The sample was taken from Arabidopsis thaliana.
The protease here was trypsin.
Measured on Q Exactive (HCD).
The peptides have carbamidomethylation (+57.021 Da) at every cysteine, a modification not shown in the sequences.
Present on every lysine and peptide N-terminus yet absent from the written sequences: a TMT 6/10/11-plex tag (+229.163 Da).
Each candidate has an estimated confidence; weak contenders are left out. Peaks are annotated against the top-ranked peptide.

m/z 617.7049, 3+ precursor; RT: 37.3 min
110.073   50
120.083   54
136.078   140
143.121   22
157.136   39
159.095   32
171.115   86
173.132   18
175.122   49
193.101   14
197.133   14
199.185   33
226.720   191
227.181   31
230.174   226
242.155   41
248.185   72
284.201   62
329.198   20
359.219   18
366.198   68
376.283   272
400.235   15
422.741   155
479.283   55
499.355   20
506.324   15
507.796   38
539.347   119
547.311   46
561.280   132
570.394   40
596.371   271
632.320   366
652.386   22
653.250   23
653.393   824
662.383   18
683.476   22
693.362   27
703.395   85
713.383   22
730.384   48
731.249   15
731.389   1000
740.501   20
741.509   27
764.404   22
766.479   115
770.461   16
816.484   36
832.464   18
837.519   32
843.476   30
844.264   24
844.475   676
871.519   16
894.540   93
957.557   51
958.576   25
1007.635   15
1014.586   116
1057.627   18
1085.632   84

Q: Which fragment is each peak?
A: 376.28 (y1), 539.35 (y2), 596.37 (y3), 653.39 (y4), 766.48 (y5), 837.52 (y6), 894.54 (y7), 1007.64 (y8), 359.22 (b1), 561.28 (b3), 632.32 (b4), 731.39 (b5), 844.48 (b6), 957.56 (b7), 1014.59 (b8), 1085.63 (b9), 713.38 (b5-H2O), 703.40 (a5), 816.48 (a6), 1057.63 (a9), 143.12 (internal AV-CO), 171.12 (internal AV), 199.19 (internal LL-CO), 227.18 (internal LL), 242.16 (internal LGA), 284.20 (internal AVL), 136.08 (imm Y), 230.17 (whole tag), 958.58 (b7 M+1)

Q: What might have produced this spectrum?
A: ESDAVLLGAIGGYK (99%)

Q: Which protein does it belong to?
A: 3-isopropylmalate dehydrogenase 2, chloroplastic (IMDH2, P93832), residues 105 to 118; it is shared, with other genes numbering 3.

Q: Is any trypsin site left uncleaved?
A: No, none.

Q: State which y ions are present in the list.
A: y1, y2, y3, y4, y5, y6, y7 and y8.

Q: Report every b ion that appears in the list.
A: b1, b3, b4, b5, b6, b7, b8 and b9.